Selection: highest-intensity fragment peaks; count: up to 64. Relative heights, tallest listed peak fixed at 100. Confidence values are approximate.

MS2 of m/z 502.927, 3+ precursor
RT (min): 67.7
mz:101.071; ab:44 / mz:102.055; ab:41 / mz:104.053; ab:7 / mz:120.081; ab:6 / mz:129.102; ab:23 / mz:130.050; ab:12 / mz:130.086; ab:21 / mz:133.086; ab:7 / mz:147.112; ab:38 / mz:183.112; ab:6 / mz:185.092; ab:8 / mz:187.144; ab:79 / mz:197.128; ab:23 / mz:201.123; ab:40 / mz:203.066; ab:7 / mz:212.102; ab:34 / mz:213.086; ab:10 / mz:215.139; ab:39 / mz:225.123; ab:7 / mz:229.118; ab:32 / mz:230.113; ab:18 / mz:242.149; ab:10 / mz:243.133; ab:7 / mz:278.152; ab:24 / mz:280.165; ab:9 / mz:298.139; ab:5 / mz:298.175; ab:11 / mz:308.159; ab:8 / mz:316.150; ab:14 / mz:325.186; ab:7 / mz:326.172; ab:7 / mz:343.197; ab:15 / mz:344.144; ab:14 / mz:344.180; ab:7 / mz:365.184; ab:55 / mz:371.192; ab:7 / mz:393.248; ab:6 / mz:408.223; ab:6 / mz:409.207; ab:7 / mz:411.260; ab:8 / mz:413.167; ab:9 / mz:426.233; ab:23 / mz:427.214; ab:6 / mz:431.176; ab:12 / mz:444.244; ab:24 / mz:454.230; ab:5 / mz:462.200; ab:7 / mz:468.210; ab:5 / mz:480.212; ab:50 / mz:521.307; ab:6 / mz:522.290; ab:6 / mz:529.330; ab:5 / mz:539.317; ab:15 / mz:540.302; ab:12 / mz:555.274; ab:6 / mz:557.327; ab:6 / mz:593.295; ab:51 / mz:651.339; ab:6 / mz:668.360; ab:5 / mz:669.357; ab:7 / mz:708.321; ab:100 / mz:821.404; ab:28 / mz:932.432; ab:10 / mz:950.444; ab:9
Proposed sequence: TLQTLEIDLDSMK [0.99]
Molecular formula: C64H111N15O24S; Bonds covered: 11 of 12; Neutral mass: 1505.759 Da
What each peak is:
mz:101.071; ab:44; ann:Q immonium / mz:102.055; ab:41; ann:E immonium / mz:104.053; ab:7; ann:M immonium / mz:120.081; ab:6; ann:? / mz:129.102; ab:23; ann:y1-H2O+ / mz:130.050; ab:12; ann:? / mz:130.086; ab:21; ann:y1-NH3+ / mz:133.086; ab:7; ann:? / mz:147.112; ab:38; ann:y1+ / mz:183.112; ab:6; ann:? / mz:185.092; ab:8; ann:? / mz:187.144; ab:79; ann:a2+ / mz:197.128; ab:23; ann:b2-H2O+ / mz:201.123; ab:40; ann:int(ID-CO) / mz:203.066; ab:7; ann:int(DS) / mz:212.102; ab:34; ann:int(QT-H2O) / mz:213.086; ab:10; ann:? / mz:215.139; ab:39; ann:b2+ / mz:225.123; ab:7; ann:int(LE-H2O) / mz:229.118; ab:32; ann:int(ID) / mz:230.113; ab:18; ann:int(QT) / mz:242.149; ab:10; ann:int(LQ) / mz:243.133; ab:7; ann:int(LE) / mz:278.152; ab:24; ann:y2+ / mz:280.165; ab:9; ann:? / mz:298.139; ab:5; ann:int(LDS-H2O) / mz:298.175; ab:11; ann:? / mz:308.159; ab:8; ann:? / mz:316.150; ab:14; ann:int(LDS) / mz:325.186; ab:7; ann:b3-H2O+ / mz:326.172; ab:7; ann:b3-NH3+ / mz:343.197; ab:15; ann:b3+ / mz:344.144; ab:14; ann:int(DLD) / mz:344.180; ab:7; ann:int(TLE) / mz:365.184; ab:55; ann:y3+ / mz:371.192; ab:7; ann:? / mz:393.248; ab:6; ann:? / mz:408.223; ab:6; ann:? / mz:409.207; ab:7; ann:? / mz:411.260; ab:8; ann:? / mz:413.167; ab:9; ann:? / mz:426.233; ab:23; ann:b4-H2O+ / mz:427.214; ab:6; ann:b4-NH3+ / mz:431.176; ab:12; ann:int(DLDS) / mz:444.244; ab:24; ann:b4+ / mz:454.230; ab:5; ann:? / mz:462.200; ab:7; ann:y4-H2O+ / mz:468.210; ab:5; ann:? / mz:480.212; ab:50; ann:y4+ / mz:521.307; ab:6; ann:? / mz:522.290; ab:6; ann:? / mz:529.330; ab:5; ann:a5+ / mz:539.317; ab:15; ann:b5-H2O+ / mz:540.302; ab:12; ann:b5-NH3+ / mz:555.274; ab:6; ann:? / mz:557.327; ab:6; ann:b5+ / mz:593.295; ab:51; ann:y5+ / mz:651.339; ab:6; ann:? / mz:668.360; ab:5; ann:b6-H2O+ / mz:669.357; ab:7; ann:? / mz:708.321; ab:100; ann:y6+ / mz:821.404; ab:28; ann:y7+ / mz:932.432; ab:10; ann:y8-H2O+ / mz:950.444; ab:9; ann:y8+

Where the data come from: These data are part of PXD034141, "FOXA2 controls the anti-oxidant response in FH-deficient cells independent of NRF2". Source organism: Mus musculus. enzyme=trypsin. The peptide ions were fragmented by HCD; the mass spectrometer was Q Exactive HF.